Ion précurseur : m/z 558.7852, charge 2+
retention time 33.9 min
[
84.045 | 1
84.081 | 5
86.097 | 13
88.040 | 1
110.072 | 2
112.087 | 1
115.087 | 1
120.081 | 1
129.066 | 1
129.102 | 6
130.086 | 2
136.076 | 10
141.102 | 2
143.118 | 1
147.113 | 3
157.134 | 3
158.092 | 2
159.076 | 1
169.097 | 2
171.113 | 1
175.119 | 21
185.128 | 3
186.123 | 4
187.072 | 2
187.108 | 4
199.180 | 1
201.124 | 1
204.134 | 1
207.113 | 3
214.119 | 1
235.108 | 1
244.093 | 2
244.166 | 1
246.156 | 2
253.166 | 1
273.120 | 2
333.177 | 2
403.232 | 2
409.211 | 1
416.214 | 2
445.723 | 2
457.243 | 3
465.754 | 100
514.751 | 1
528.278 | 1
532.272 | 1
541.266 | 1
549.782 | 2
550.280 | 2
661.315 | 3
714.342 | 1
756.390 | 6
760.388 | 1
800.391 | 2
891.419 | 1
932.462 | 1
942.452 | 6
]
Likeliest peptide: ADIREELDR
Match confidence: 0.99
Also possible: none in contention
Mods: none
Chemical formula: C45H77N15O18
Calculated monoisotopic mass: 1115.5571 Da
Error: -1.1 ppm
Intensity explained: 66%
Observed mass: 1115.556 Da
Residues the ladder does not order: A1-D2, L7-D8
Peaks accounted for: 84.045 -> imm. E-H2O, 86.097 -> imm. L/I, 88.040 -> imm. D, 112.087 -> imm. R-NH3, 158.092 -> y1-NH3, 159.076 -> a2, 175.119 -> y1, 187.072 -> b2, 273.120 -> y2-NH3, 403.232 -> y3, 409.211 -> y6^2+, 457.243 -> y7-NH3^2+, 465.754 -> y7^2+, 514.751 -> y8-NH3^2+, 528.278 -> internal IREE, 532.272 -> y4, 549.782 -> prec-H2O^2+, 661.315 -> y5, 714.342 -> b6, 800.391 -> y6-NH3, 942.452 -> b8

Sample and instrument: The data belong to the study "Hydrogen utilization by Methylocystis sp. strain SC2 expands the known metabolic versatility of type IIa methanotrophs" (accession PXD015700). The sample material stems from Methylocystis hydrogenophila. Sample conditions: strain: SC2; material: cells. The digestion used trypsin. Data acquired on Q Exactive.